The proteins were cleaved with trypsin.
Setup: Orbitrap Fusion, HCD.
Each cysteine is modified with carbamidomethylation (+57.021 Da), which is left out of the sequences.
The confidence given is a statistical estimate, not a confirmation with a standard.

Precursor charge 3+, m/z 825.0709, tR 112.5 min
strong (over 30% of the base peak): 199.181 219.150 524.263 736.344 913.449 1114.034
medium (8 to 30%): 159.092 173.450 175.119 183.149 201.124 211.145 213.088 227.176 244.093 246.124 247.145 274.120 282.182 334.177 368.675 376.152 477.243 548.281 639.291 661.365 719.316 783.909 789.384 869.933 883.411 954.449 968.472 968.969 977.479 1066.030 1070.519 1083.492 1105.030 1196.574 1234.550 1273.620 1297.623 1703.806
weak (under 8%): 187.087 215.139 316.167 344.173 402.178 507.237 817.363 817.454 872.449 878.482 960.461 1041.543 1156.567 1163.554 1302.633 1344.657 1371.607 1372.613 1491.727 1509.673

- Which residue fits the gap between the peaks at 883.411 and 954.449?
  A difference of 71.038 is observed; it matches alanine (A), residue mass 71.037.

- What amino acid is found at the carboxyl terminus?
  Arginine (R).

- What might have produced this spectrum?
  1. FVSWQSGDRITLEAFPDYWR - almost certain

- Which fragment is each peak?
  [(159.09, "Imm-W"), (175.12, "y1"), (213.09, "internal-PD"), (215.14, "internal-IT"), (219.15, "a2"), (246.12, "internal-SW-CO"), (247.15, "b2"), (274.12, "internal-SW"), (316.17, "b3-H2O"), (334.18, "b3"), (344.17, "y2-NH3"), (368.68, "y5++"), (376.15, "internal-PDY"), (402.18, "internal-SWQ"), (507.24, "y3-NH3"), (524.26, "y3"), (639.29, "y4"), (719.32, "y5-NH3"), (736.34, "y5"), (783.91, "y12++"), (869.93, "y14++"), (883.41, "y6"), (913.45, "y15++"), (954.45, "y7"), (968.47, "y16-H2O++"), (968.97, "y16-NH3++"), (977.48, "y16++"), (1070.52, "y17++"), (1083.49, "y8"), (1105.03, "y18-H2O++"), (1114.03, "y18++"), (1196.57, "y9"), (1297.62, "y10")]

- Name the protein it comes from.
  ABC transporter, substrate-binding protein, family 5 (oppA3, D5RBV3), residues 196 to 215.